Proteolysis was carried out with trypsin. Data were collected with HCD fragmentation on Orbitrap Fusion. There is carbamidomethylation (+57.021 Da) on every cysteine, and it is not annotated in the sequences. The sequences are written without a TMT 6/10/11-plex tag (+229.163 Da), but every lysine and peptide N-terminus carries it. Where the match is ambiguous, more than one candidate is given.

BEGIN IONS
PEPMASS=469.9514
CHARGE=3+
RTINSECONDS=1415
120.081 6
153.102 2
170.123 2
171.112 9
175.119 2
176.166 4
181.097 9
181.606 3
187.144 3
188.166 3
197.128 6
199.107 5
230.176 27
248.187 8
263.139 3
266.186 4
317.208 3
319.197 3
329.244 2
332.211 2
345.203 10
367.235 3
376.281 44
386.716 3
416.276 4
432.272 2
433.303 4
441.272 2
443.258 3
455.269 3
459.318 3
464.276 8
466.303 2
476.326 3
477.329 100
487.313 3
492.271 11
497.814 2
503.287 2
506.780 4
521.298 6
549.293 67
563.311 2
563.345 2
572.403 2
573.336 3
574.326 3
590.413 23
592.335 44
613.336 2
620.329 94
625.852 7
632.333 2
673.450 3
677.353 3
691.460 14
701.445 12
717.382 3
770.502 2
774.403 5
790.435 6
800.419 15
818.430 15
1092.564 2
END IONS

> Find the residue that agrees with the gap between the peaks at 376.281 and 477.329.
The separation is 101.048, consistent with threonine (T) at residue mass 101.048.

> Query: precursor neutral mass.
M = (m/z − 1.00728) × 3 = 1406.832 Da.

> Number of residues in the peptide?
9 amino acid residues.

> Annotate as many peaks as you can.
120.081: F immonium
317.208: a1
345.203: b1
376.281: y1
459.318: y2-H2O
464.276: precursor-NH3+++
477.329: y2
492.271: b2
521.298: a3
549.293: b3
572.403: y3-H2O
590.413: y3
592.335: a4
620.329: b4
673.450: y4-H2O
691.460: y4
717.382: b5
770.502: y5-H2O
790.435: a6
800.419: b6-H2O
818.430: b6

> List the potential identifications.
* S(fo)FGAPTITK [85%]

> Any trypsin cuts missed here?
Missed cleavages: none.

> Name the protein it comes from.
Chaperonin GroEL (groEL, P0A6F7), residues 43 to 51.

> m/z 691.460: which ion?
The peak at m/z 691.460 comes from y4, that is, the last 4 residues (TITK), charge 1+.

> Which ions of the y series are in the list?
y1, y2, y3 and y4.